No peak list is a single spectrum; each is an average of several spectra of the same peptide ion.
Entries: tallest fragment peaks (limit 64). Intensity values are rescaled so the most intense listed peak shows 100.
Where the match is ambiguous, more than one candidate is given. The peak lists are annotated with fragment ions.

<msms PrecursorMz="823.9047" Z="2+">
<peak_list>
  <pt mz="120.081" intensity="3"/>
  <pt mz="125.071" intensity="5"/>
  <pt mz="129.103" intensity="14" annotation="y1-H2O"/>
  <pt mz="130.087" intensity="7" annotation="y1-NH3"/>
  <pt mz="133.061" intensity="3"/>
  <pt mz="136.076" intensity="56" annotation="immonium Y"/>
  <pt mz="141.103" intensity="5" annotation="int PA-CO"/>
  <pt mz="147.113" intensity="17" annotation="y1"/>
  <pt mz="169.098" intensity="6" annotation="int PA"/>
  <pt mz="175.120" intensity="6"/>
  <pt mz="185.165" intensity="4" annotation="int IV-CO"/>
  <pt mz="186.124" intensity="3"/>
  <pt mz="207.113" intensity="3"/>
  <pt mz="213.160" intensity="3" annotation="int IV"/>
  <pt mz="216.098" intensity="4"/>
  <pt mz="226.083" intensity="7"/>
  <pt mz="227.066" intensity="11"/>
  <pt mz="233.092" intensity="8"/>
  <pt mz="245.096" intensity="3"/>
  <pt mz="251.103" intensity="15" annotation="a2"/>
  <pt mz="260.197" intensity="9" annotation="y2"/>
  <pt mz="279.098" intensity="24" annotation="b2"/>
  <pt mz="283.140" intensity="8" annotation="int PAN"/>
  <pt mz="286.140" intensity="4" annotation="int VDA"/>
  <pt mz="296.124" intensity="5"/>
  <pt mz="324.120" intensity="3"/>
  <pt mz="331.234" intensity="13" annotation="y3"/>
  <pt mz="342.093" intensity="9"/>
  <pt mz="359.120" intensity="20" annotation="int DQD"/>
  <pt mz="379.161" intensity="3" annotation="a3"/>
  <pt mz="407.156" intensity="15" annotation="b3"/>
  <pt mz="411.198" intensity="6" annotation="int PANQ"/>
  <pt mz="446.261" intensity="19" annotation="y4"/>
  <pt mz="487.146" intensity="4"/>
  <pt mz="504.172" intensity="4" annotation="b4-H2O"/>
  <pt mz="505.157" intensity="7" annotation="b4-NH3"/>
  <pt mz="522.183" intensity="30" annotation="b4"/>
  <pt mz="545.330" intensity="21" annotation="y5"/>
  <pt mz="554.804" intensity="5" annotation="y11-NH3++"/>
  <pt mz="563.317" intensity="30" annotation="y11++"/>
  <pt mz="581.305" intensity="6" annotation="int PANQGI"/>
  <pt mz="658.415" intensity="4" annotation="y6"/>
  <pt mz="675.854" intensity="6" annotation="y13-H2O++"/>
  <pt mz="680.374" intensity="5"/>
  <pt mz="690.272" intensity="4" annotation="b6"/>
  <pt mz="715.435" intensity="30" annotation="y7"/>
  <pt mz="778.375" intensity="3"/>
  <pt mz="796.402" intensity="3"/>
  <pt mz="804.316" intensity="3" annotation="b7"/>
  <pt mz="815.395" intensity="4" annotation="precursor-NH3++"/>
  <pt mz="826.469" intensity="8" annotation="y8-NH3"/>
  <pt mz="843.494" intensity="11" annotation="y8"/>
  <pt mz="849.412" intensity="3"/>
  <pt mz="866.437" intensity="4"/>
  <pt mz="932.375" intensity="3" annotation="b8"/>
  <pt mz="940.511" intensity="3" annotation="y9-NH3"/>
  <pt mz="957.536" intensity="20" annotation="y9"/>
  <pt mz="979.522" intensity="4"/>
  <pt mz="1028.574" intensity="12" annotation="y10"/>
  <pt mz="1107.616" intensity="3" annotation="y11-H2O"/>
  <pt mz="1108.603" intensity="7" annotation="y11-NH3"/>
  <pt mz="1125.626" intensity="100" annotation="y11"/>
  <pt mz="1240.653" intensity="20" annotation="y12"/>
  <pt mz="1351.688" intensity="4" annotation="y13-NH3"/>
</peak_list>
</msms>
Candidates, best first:
1. YDQDPANQGIVDALK	0.99
Intensity explained: 86% | Backbone bonds with an ion: 13 of 14 | Source protein: Leucine-specific-binding protein (livK, P04816) | Position in protein: 275-289 | Species: Escherichia coli | Residues whose order the peaks leave open: Y1-D2

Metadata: The material is from Escherichia coli. The experiment used HCD for fragmentation.